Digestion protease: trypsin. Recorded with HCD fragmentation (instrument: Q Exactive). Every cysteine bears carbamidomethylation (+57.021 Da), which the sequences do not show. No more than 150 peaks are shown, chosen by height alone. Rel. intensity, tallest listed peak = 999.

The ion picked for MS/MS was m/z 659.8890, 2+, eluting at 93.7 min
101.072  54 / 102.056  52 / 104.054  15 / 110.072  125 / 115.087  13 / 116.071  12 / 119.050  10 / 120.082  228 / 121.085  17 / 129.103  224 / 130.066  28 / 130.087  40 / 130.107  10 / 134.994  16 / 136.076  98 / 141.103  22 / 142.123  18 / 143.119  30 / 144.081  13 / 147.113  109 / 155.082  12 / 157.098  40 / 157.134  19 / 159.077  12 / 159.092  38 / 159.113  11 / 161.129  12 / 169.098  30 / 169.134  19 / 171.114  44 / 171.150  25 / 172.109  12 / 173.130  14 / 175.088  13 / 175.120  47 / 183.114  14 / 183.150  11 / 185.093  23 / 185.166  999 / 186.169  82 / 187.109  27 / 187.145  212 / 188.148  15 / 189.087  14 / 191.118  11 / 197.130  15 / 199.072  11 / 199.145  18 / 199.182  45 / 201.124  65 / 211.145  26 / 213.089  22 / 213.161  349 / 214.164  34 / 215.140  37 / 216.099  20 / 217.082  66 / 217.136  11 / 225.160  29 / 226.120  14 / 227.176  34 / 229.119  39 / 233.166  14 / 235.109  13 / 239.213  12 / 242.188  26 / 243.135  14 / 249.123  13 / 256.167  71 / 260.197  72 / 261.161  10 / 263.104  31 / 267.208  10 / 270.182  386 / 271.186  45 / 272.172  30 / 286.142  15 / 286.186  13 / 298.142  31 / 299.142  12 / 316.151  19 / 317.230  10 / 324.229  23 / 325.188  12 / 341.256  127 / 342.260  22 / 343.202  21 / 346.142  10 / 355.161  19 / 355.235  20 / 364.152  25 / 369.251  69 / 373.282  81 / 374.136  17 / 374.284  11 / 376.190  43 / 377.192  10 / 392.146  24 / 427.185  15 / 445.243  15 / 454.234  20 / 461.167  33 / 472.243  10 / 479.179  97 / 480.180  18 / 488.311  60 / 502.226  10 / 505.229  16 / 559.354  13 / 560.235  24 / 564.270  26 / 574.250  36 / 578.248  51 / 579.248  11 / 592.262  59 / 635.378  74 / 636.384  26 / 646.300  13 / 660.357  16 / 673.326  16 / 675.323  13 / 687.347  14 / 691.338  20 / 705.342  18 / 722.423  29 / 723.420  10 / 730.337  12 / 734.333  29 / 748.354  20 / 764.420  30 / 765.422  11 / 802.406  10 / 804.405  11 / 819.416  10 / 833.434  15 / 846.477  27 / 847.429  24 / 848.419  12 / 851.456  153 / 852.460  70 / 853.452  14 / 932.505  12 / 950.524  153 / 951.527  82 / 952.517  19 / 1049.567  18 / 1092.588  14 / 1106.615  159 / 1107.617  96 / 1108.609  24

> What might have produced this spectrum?
VIGVVSEFDLLK [very high, 99%]

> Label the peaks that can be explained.
102.06 → imm. E
120.08 → imm. F
121.09 → imm. F iso1
129.10 → y1-H2O
130.09 → y1-NH3
130.11 → y1-H2O iso1
143.12 → int(IG-CO)
147.11 → y1
157.10 → int(GV)
159.11 → int(VS-CO)
169.10 → int(VS-H2O)
171.11 → int(IG)
171.15 → int(VV-CO)
185.17 → a2
186.17 → a2 iso1
187.11 → int(VS)
189.09 → int(SE-CO)
199.07 → int(SE-H2O)
199.15 → int(VV)
199.18 → int(LL-CO)
201.12 → int(DL-CO)
213.16 → b2
214.16 → b2 iso1
217.08 → int(SE)
227.18 → int(LL)
229.12 → int(DL)
235.11 → int(FD-CO)
242.19 → a3
256.17 → int(GVV)
260.20 → y2
263.10 → int(FD)
270.18 → b3
271.19 → b3 iso1
298.14 → int(VSE-H2O)
299.14 → int(VSE-H2O) iso1
316.15 → int(VSE)
341.26 → a4
342.26 → a4 iso1
346.14 → int(SEF-H2O)
364.15 → int(SEF)
369.25 → b4
373.28 → y3
374.14 → int(EFD-H2O)
374.28 → y3 iso1
376.19 → int(FDL)
377.19 → int(FDL) iso1
392.15 → int(EFD)
479.18 → int(SEFD)
480.18 → int(SEFD) iso1
488.31 → y4
505.23 → int(EFDL)
635.38 → y5
636.38 → y5 iso1
764.42 → y6
765.42 → y6 iso1
851.46 → y7
852.46 → y7 iso1
932.51 → y8-H2O
950.52 → y8
951.53 → y8 iso1
1106.62 → y10
1107.62 → y10 iso1

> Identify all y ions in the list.
y1, y2, y3, y4, y5, y6, y7, y8 and y10.

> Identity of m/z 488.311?
The m/z 488.311 peak is y4, meaning the last 4 residues (DLLK), charge 1+.

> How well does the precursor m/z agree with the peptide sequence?
With a calculated m/z of 659.8845, the error comes to +6.9 ppm.

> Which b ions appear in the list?
b2, b3 and b4.